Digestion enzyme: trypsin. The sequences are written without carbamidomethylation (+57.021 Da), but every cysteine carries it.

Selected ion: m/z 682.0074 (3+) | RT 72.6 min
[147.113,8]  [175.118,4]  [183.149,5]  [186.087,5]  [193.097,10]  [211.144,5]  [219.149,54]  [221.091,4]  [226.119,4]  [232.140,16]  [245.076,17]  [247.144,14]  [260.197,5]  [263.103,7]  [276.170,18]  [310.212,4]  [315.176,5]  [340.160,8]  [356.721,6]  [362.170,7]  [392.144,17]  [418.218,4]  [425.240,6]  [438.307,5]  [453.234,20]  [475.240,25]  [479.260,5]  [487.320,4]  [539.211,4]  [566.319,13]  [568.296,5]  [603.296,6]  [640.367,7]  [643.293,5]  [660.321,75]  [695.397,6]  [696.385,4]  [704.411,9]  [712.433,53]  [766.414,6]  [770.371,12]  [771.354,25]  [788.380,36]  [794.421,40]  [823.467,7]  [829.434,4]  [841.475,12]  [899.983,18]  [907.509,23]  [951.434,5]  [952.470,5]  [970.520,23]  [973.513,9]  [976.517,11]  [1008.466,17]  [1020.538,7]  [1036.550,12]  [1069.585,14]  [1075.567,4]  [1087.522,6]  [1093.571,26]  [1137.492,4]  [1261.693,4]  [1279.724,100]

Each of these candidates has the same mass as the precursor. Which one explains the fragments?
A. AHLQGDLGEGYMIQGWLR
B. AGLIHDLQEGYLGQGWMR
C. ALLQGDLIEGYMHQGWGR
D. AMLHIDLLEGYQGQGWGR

D - AMLHIDLLEGYQGQGWGR. Ion types: b and y; matched: 1 for A, 1 for B, 5 for C and 16 for D.

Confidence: almost certain
Ion assignments: y1 (175.118) | y2 (232.140) | y3 (418.218) | y4 (475.240) | y5 (603.296) | y6 (660.321) | y7 (788.380) | y8 (951.434) | y9 (1008.466) | y10 (1137.492) | b4 (453.234) | b5 (566.319) | b7 (794.421) | b8 (907.509) | b9 (1036.550) | b10 (1093.571) | y6-NH3 (643.293) | y7-NH3 (771.354) | b10-H2O (1075.567) | int LHID (479.260)
Probable second peptide in the scan: VFDEFKPLVEEPQNLIK (3+), giving y1 (147.113) | b2 (247.144) | y2 (260.197) | b3 (362.170) | y6 (712.433) | y7 (841.475) | y8 (970.520) | b8 (976.517) | y9 (1069.585) | y11 (1279.724)